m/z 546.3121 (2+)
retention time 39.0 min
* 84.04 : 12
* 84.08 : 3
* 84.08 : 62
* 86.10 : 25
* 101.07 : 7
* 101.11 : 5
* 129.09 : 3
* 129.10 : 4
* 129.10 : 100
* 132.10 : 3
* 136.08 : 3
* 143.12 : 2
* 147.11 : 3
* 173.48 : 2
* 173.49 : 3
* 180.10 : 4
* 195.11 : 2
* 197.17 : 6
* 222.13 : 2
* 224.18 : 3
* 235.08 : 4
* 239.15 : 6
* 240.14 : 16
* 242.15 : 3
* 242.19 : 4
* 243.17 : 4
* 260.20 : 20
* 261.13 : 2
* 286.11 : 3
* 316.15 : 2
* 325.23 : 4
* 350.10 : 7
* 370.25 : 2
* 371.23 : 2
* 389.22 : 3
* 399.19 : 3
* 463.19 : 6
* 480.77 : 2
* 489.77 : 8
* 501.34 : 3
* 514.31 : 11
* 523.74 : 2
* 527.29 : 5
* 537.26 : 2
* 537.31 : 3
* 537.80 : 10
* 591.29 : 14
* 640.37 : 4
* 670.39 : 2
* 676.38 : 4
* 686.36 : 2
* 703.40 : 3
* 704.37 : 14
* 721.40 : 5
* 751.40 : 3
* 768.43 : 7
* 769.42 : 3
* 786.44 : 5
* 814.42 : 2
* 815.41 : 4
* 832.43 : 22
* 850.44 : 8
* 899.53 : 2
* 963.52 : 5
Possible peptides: {"KLM(ox)SDLQKL": "almost certain, 99%"}
Chemical formula: C47H86N12O15S
Theoretical neutral mass: 1090.6056 Da
Intensity explained: 60%
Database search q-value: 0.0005
From protein: Pumilio homolog 3 (PUM3, Q15397)
Protein positions: 157-165
Species: Homo sapiens
Order not fixed by the main ion series: S4-D5
Assigned peaks:
* 84.04 = imm Q-NH3
* 84.08 = imm K-NH3
* 86.10 = imm L/I
* 101.07 = imm Q
* 101.11 = a1
* 132.10 = y1
* 224.18 = b2-H2O
* 242.19 = b2
* 243.17 = y2-NH3
* 260.20 = y2
* 316.15 = internal-SDL
* 325.23 = b3-CH4SO
* 350.10 = internal-M(ox)SD
* 370.25 = y3-H2O
* 371.23 = y3-NH3
* 389.22 = b3
* 463.19 = internal-LM(ox)SD
* 480.77 = b8^2
* 501.34 = y4
* 514.31 = p-CH4SO^2
* 527.29 = b5-CH4SO
* 537.31 = p-H2O^2
* 537.80 = p-NH3^2
* 591.29 = b5
* 640.37 = b6-CH4SO
* 676.38 = a6
* 686.36 = b6-H2O
* 703.40 = y6
* 704.37 = b6
* 768.43 = b7-CH4SO
* 786.44 = y7-CH4SO
* 814.42 = b7-H2O
* 815.41 = b7-NH3
* 832.43 = b7
* 850.44 = y7
* 899.53 = y8-CH4SO
* 963.52 = y8

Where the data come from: Source organism: Homo sapiens. Recorded for this sample: run type: fraction series; strain: SK-N-MC expressing HLA-A*02:01; material: cells; health: Ewing sarcoma; treatment: interferon gamma; dose: 100 IU/mL; time: 24 h; extract: HLA class I peptides (bb7.2 immunoprecipitation); fraction: 1. Was there a digestion step? No, the peptides were measured without protease treatment. MS2 spectra: HCD, acquired on Orbitrap Fusion.